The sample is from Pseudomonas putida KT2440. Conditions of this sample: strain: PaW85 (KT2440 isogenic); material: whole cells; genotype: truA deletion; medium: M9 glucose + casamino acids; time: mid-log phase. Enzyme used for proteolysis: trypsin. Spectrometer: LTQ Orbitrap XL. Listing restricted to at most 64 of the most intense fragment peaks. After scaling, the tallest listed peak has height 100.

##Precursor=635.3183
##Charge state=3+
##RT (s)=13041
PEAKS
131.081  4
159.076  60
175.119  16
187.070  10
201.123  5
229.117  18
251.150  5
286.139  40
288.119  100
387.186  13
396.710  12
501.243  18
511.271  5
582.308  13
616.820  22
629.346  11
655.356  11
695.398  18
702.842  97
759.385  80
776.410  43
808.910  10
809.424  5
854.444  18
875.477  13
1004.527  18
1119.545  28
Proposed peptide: TGEVLGDLDEVFKYYR (99%)
Precursor error: -1.7 ppm | Intensity explained: 87% | Cleavages seen: 12 of 15 | Species: Pseudomonas putida | Precursor neutral mass: 1902.933 Da | Residues whose order the peaks leave open: T1-G2, G6-D7
Ion assignments: {"131.081": "a2", "159.076": "b2", "175.119": "y1", "187.070": "int GE", "201.123": "int EV-CO", "229.117": "int EV", "286.139": "int GEV", "288.119": "b3", "387.186": "b4", "501.243": "y3", "616.820": "y9++", "629.346": "y4", "702.842": "y11++", "759.385": "y12++", "776.410": "y5", "808.910": "y13++", "875.477": "y6", "1004.527": "y7", "1119.545": "y8"}